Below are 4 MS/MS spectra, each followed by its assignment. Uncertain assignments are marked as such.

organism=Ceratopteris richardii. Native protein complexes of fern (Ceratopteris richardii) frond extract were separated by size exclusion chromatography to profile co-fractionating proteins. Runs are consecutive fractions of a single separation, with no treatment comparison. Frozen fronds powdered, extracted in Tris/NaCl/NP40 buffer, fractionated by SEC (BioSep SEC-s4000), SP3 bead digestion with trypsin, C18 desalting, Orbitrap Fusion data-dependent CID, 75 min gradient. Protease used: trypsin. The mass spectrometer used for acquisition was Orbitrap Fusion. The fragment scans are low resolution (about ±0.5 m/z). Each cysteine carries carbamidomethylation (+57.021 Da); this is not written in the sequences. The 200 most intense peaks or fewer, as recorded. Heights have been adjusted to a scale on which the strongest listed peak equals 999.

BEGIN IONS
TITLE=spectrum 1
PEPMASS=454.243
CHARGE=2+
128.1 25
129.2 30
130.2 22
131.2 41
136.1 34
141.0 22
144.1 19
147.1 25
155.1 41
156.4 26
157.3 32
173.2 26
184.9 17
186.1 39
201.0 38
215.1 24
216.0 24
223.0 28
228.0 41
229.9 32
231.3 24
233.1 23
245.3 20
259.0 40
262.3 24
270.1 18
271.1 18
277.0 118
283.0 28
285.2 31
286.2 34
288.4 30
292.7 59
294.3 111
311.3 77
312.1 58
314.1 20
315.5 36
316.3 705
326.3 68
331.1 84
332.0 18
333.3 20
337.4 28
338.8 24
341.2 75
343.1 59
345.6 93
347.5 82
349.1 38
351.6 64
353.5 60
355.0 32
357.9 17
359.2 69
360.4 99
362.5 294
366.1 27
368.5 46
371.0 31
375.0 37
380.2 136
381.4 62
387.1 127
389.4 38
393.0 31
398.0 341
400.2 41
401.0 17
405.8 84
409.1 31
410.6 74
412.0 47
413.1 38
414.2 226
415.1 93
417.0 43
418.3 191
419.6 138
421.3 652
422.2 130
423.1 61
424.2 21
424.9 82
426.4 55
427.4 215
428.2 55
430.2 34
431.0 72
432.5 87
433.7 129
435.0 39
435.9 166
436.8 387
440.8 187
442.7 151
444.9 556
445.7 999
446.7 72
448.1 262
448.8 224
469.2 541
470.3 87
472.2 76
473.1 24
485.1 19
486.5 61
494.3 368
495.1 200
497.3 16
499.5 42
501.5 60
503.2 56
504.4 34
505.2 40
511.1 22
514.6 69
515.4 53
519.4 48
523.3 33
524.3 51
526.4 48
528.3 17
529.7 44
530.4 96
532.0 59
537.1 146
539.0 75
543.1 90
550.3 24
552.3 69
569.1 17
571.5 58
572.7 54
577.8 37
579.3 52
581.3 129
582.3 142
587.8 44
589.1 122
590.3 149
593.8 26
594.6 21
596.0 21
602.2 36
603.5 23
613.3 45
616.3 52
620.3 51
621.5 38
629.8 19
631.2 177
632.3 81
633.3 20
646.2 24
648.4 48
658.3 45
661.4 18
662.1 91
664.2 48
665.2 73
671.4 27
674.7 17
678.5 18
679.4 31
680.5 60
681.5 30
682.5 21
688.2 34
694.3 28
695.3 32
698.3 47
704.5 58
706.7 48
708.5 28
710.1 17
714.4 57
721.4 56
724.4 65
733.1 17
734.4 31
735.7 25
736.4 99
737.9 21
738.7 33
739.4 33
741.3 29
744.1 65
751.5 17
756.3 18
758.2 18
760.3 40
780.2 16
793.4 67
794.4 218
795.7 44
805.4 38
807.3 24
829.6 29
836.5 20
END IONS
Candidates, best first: unidentified

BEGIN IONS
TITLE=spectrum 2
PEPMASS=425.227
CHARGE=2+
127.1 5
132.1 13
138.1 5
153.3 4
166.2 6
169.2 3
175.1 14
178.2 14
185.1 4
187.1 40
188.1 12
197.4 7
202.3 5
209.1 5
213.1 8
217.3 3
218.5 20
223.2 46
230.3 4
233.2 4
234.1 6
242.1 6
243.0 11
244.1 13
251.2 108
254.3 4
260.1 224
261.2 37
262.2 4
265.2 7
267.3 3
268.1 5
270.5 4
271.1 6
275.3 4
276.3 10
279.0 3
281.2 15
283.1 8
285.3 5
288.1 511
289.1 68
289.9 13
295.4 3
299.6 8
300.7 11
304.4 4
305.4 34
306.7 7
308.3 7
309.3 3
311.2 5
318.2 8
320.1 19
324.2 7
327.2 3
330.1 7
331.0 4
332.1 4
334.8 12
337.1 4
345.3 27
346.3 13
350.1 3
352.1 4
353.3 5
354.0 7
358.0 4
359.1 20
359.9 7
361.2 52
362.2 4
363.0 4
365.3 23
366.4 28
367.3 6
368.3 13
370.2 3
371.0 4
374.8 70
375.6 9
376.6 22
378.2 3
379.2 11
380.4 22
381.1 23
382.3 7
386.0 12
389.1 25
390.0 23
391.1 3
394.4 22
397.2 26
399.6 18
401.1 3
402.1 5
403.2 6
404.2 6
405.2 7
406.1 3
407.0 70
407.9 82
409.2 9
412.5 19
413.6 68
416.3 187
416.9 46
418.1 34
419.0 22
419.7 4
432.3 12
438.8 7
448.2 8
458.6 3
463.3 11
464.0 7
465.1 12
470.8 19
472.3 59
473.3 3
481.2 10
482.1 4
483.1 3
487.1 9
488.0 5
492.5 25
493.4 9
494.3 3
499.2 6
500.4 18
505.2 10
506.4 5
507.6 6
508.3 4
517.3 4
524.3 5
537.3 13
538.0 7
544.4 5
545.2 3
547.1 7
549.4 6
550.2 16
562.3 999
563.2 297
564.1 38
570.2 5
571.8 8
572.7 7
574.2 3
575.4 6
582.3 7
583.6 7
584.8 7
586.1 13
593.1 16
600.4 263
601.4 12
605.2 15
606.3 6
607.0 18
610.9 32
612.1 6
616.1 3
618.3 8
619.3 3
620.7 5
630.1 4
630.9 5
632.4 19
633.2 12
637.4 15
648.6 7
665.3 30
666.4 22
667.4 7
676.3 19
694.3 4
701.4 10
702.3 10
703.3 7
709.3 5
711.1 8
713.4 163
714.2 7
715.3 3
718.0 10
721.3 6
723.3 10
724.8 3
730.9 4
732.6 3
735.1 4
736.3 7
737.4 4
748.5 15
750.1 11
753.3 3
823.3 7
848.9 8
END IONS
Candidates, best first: {"TWGSISAK": "moderate, 75%"}
Peak assignments: 260.1 a2 | 288.1 b2 | 345.3 b3 | 374.8 y7^2 | 416.3 prec-H2O^2 | 562.3 y6 | 563.2 y6 M+1

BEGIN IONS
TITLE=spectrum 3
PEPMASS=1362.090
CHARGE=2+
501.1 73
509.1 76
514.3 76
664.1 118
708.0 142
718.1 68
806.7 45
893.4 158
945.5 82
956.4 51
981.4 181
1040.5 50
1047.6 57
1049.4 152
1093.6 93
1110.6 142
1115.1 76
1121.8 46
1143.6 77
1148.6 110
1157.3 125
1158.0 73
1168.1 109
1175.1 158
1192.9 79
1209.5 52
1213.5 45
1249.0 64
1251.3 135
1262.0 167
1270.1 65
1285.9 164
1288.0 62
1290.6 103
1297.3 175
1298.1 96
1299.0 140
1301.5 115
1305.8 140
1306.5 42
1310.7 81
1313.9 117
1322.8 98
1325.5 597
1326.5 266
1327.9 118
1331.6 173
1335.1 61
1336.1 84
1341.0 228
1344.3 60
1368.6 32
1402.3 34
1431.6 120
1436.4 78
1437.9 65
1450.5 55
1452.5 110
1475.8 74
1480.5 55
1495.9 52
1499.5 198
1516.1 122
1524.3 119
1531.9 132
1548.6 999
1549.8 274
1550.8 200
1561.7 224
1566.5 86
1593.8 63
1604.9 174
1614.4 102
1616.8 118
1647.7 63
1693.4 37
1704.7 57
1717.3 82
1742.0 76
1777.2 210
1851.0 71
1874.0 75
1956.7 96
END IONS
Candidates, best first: {"ETAQDGDDDEVPELVEGETFEEAAK": "high, 90%"}
PTMs: none
Protein match: Nascent polypeptide-associated complex subunit beta (KP509_31G012800, A0A8T2QXA5)
Residues: 123-147
Peak assignments: 981.4 y9 | 1093.6 y10-NH3 | 1110.6 y10 | 1157.3 b11-H2O | 1209.5 y11 | 1322.8 y12 | 1548.6 y14 | 1549.8 y14 M+1 | 1647.7 y15 | 1874.0 y17-H2O

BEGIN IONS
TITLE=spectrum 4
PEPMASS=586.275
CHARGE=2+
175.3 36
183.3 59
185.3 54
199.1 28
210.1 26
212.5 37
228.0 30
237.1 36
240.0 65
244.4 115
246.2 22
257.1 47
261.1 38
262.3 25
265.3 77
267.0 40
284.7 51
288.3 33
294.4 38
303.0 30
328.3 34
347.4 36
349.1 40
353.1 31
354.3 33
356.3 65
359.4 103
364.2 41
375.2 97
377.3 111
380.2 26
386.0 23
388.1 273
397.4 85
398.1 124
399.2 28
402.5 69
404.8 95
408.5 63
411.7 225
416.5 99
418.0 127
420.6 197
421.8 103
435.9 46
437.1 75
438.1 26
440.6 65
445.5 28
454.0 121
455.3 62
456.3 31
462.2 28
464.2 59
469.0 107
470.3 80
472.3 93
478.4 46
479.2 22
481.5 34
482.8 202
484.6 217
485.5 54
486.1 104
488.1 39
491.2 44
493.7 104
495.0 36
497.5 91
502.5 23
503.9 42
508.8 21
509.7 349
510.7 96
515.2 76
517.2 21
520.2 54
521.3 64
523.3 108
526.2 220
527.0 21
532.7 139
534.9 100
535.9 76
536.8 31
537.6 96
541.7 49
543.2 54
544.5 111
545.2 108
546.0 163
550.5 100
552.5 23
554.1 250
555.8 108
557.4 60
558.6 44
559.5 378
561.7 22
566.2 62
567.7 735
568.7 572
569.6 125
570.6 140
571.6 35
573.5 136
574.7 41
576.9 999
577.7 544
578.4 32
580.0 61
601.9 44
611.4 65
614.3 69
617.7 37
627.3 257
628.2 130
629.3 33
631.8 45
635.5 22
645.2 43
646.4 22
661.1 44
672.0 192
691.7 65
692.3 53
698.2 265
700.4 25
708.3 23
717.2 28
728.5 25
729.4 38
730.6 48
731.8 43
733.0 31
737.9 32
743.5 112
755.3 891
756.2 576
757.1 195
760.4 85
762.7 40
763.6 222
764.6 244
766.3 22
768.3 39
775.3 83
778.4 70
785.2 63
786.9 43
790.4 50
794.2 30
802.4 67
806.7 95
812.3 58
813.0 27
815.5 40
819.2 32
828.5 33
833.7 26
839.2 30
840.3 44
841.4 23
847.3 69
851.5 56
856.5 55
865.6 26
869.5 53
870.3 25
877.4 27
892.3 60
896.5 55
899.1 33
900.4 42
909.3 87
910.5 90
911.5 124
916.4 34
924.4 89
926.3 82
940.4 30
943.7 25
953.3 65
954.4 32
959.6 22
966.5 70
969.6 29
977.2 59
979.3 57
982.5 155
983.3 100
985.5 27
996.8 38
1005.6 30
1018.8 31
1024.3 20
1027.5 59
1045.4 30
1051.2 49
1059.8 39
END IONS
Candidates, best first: {"M(ox)LVGYSQDSR": "low, 45%"}
Peak assignments: 261.1 b2 | 377.3 y3 | 576.9 prec-H2O^2 | 755.3 y6 | 812.3 y7 | 910.5 b8 | 911.5 y8